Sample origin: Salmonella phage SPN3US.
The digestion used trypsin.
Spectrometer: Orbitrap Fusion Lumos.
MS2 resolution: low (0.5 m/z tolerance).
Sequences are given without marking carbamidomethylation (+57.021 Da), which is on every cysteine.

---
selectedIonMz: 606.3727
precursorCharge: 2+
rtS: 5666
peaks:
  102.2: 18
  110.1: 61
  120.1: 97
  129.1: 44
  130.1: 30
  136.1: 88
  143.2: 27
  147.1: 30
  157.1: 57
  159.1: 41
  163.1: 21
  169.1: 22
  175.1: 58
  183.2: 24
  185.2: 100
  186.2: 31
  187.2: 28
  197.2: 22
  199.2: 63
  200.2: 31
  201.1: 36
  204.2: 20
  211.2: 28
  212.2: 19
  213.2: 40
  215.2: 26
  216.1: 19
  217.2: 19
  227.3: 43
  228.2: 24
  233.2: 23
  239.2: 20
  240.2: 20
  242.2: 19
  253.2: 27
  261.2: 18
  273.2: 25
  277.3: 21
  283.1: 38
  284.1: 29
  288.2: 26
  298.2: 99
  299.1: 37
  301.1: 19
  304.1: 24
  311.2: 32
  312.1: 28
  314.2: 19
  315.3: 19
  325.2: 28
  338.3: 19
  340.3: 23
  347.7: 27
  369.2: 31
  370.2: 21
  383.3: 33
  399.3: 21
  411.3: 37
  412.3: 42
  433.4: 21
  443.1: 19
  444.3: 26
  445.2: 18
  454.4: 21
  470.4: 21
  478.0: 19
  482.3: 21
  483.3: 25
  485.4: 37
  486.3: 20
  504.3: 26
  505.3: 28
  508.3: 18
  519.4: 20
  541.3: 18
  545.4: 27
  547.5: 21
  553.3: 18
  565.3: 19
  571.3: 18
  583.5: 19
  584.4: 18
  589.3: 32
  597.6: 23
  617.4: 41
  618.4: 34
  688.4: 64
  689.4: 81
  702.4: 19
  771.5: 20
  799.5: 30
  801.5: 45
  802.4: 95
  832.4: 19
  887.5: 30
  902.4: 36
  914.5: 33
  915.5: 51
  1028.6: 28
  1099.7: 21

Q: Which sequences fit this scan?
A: IALLLALAEER [99%]

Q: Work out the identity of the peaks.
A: 175.1 (y1); 304.1 (y2); 433.4 (y3); 504.3 (y4); 617.4 (y5); 688.4 (y6); 801.5 (y7); 914.5 (y8); 185.2 (b2); 298.2 (b3); 411.3 (b4); 383.3 (a4); 157.1 (a2 or y1-H2O); 597.6 (precursor-H2O++)

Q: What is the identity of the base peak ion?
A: m/z 185.2 is due to b2, that is, the first 2 residues (IA), charge 1+.

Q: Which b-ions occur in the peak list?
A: b2, b3 and b4.

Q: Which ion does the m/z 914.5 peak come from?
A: The m/z 914.5 peak is y8, meaning the last 8 residues (LLALAEER), charge 1+.

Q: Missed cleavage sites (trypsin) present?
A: The peptide contains none.